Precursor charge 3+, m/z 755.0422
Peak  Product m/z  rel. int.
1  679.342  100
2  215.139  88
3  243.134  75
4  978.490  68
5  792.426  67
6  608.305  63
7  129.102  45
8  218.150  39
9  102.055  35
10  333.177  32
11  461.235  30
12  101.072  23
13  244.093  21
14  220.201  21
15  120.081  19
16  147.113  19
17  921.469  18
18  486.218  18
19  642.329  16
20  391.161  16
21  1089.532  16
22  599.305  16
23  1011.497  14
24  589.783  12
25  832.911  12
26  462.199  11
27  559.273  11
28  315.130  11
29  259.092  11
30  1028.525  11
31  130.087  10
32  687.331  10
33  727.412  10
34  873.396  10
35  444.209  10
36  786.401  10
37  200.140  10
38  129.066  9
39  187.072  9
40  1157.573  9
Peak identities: 101.072 Q immonium, 102.055 E immonium, 120.081 F immonium, 129.102 y1-H2O, 130.087 y1-NH3, 147.113 y1, 187.072 int(GE), 200.140 y2-H2O, 215.139 a2, 218.150 y2, 243.134 b2, 244.093 int(EN), 259.092 int(EE), 315.130 int(EQG), 333.177 y3, 391.161 int(FQD), 444.209 y4-NH3, 461.235 y4, 462.199 int(AFQD), 486.218 b4, 599.305 b5, 608.305 y5, 679.342 y6, 792.426 y7, 832.911 y15²⁺, 921.469 y8, 978.490 y9, 1011.497 b9-NH3, 1028.525 b9, 1089.532 y10-NH3, 1157.573 b10
Peptide candidates:
* LEENIKTAEEQGELAFQDAK - 0.99
Molecular formula: C97H155N25O37; Precursor error: +1.4 ppm; Share of listed intensity explained: 89%; Backbone bonds with an ion: 14 of 19; Protein match: Keratin, type II cytoskeletal 80 (KRT80, Q6KB66); Taxon: Homo sapiens; Measured neutral mass: 2262.105 Da; Order not shown by the fragments: L1-E2, E3-N4, K6-E9

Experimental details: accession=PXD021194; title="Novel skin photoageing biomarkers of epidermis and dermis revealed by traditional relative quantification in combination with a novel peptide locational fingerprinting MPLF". The origin of the sample is Homo sapiens. Recorded for this sample: material: skin epidermis. Digested with trypsin. Fragment spectra were generated by HCD and measured on Q Exactive.